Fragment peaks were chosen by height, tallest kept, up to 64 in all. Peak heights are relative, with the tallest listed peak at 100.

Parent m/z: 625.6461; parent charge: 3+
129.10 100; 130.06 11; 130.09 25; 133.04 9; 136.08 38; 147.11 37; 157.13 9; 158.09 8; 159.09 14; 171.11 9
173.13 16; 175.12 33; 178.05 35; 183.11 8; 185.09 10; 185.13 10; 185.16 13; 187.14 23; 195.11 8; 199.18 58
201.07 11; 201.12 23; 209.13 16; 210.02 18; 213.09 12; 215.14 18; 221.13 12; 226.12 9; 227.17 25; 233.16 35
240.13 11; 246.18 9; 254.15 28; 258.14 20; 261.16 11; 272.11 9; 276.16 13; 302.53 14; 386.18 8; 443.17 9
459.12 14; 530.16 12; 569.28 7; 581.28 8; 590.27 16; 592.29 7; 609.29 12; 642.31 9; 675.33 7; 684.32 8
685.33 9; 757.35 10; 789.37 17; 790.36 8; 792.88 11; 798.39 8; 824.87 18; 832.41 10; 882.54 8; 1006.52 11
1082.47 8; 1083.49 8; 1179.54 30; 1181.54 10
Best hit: ILAC[Nethylmaleimide]DDLDEAAKM[Oxidation]VVK
Confidence in the match: 90%
Chemical formula: C80H135N19O28S2 | Intensity explained: 34% | Bonds covered: 7 of 15 | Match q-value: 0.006 | Source protein: Succinate--CoA ligase [ADP-forming] subunit beta, mitochondrial (Sucla2, A0A8I6A1U8) | Position in protein: 415-430 | Protein's organism: Rattus norvegicus
Assignments: 129.10 [y1-H2O]; 130.09 [y1-NH3]; 147.11 [y1]; 173.13 [y3^2+]; 199.18 [a2]; 227.17 [b2]; 246.18 [y2]; 459.12 [C[Nethylmaleimide]DD internal]; 530.16 [AC[Nethylmaleimide]DD internal]; 675.33 [y12^2+]; 789.37 [y13^2+]; 792.88 [y14-CH4SO^2+]; 824.87 [y14^2+]; 1006.52 [y9]

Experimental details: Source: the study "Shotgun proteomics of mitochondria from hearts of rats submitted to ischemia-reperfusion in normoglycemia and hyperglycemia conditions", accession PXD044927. Taxon: Rattus norvegicus. Experimental condition: material: cardiac mitochondria; treatment: ex vivo ischemia-reperfusion; medium: hyperglycemic Krebs-Henseleit buffer. The proteins were cleaved with trypsin. What were the spectra measured on? Q Exactive HF.